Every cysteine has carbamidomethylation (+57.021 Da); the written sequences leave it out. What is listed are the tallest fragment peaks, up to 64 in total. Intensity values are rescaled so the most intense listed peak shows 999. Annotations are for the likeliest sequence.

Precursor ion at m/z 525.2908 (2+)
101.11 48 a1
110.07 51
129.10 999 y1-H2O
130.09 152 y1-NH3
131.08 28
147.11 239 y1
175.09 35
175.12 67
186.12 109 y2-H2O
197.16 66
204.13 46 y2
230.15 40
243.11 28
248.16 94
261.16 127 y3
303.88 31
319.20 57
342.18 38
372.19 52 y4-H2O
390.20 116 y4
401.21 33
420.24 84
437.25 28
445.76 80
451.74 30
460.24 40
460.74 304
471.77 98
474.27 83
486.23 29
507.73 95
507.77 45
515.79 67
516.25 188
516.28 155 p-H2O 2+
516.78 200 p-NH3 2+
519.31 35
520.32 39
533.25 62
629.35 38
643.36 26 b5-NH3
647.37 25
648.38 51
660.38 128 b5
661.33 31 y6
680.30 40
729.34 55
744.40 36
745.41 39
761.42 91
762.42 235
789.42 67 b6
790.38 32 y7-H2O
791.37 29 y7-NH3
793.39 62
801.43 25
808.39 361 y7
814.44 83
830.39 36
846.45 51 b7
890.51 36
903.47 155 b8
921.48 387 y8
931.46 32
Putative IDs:
1) KIFRDEGGK - 0.99
PTMs: none
Molecular formula: C46H76N14O14
Calculated monoisotopic mass: 1048.5665 Da
Precursor error: +0.5 ppm
Intensity explained: 56%
Cleavages seen: 7 of 8
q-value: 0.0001
Protein match: ADP/ATP translocase 3 (SLC25A6, P12236)
Protein positions: 260-268
Taxon: Homo sapiens
Measured neutral mass: 1048.567 Da
Order not shown by the fragments: R4-D5

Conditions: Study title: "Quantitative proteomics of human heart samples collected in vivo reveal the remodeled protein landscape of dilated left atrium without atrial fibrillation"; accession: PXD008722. Sample organism: Homo sapiens. Sample conditions: material: right atrium biopsy; clinical group: mitral valve regurgitation; fraction: 10. The peptides result from digestion with trypsin. MS2 spectra: HCD, acquired on Q Exactive.